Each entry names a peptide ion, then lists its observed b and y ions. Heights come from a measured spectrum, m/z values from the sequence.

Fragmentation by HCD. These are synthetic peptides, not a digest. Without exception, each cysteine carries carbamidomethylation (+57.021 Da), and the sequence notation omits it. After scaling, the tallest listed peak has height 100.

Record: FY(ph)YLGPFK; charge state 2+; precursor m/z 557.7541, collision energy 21
147.113 (24) (y1)
294.181 (4) (y2)
391.105 (90) (b2)
391.234 (22) (y3)
448.255 (100) (y4)
554.169 (61) (b3)
561.340 (31) (y5)
667.253 (40) (b4)
724.274 (18) (b5)
724.403 (81) (y6)
821.327 (4) (b6)
967.432 (32) (y7)
968.395 (23) (b7)

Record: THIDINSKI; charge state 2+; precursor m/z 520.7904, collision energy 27
132.102 (5) (y1)
239.114 (100) (b2)
260.197 (13) (y2)
347.229 (7) (y3)
352.198 (29) (b3)
391.196 (1) (b7^2)
455.243 (8) (b8^2)
461.272 (9) (y4)
467.225 (18) (b4)
470.267 (35) (y8^2)
574.356 (10) (y5)
580.309 (16) (b5)
689.383 (31) (y6)
694.352 (21) (b6)
781.384 (29) (b7)
802.467 (76) (y7)
909.479 (5) (b8)

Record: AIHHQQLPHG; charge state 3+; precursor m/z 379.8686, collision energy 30
185.128 (12) (b2)
213.098 (74) (y2)
294.156 (5) (b5^2)
310.151 (100) (y3)
322.187 (28) (b3)
358.185 (35) (b6^2)
408.709 (51) (y7^2)
414.727 (9) (b7^2)
423.235 (13) (y4)
459.246 (12) (b4)
477.239 (75) (y8^2)
551.294 (7) (y5)
587.305 (9) (b5)
679.352 (16) (y6)
715.363 (7) (b6)
816.411 (19) (y7)
828.448 (6) (b7)

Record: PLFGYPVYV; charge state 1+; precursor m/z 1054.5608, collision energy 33
211.144 (100) (b2)
281.150 (96) (y2)
358.213 (43) (b3)
380.218 (7) (y3)
415.234 (96) (b4)
477.271 (72) (y4)
578.297 (48) (b5)
640.334 (10) (y5)
675.350 (28) (b6)
774.419 (14) (b7)
937.482 (4) (b8)

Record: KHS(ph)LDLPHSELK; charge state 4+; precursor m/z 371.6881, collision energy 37
133.584 (4) (b2^2)
147.113 (100) (y1)
217.083 (42) (b3^2)
260.197 (83) (y2)
266.161 (32) (b2)
307.169 (43) (y5^2)
331.139 (19) (b5^2)
355.695 (42) (y6^2)
387.681 (4) (b6^2)
389.239 (13) (y3)
436.207 (8) (b7^2)
476.271 (74) (y4)
613.330 (59) (y5)
661.271 (11) (b5)
710.383 (32) (y6)
774.355 (6) (b6)